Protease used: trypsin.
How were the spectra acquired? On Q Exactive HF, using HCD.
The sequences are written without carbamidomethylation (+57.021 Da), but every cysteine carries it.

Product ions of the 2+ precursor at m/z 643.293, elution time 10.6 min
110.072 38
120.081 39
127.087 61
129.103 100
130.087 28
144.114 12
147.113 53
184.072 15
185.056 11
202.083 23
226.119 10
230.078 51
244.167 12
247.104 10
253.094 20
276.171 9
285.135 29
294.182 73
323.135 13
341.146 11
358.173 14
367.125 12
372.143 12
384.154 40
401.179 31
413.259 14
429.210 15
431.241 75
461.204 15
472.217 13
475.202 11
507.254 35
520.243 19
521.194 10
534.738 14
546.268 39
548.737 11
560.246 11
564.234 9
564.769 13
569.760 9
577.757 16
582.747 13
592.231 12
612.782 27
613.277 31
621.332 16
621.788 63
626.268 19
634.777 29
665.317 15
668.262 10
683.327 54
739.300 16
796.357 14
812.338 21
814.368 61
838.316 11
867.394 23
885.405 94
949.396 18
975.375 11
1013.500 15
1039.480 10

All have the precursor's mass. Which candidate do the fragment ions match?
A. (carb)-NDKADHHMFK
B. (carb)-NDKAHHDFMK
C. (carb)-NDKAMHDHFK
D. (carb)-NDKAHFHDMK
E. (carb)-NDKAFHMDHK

Answer: C
b and y ions with a match: 9 for A, 8 for B, 12 for C, 8 for D and 8 for E.

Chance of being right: 85%
Peak identities:
110.072 → imm H
120.081 → imm F
129.103 → y1-H2O
130.087 → y1-NH3
147.113 → y1
253.094 → int. HD
276.171 → y2-H2O
285.135 → int. HF
294.182 → y2
384.154 → b3-NH3
401.179 → b3
431.241 → y3
472.217 → b4
507.254 → y8^2+
521.194 → int. MHDH
546.268 → y4
564.769 → y9^2+
634.777 → p-NH3^2+
665.317 → y5-H2O
683.327 → y5
796.357 → y6-H2O
814.368 → y6
838.316 → b7-NH3
867.394 → y7-H2O
885.405 → y7
975.375 → b8-NH3
1013.500 → y8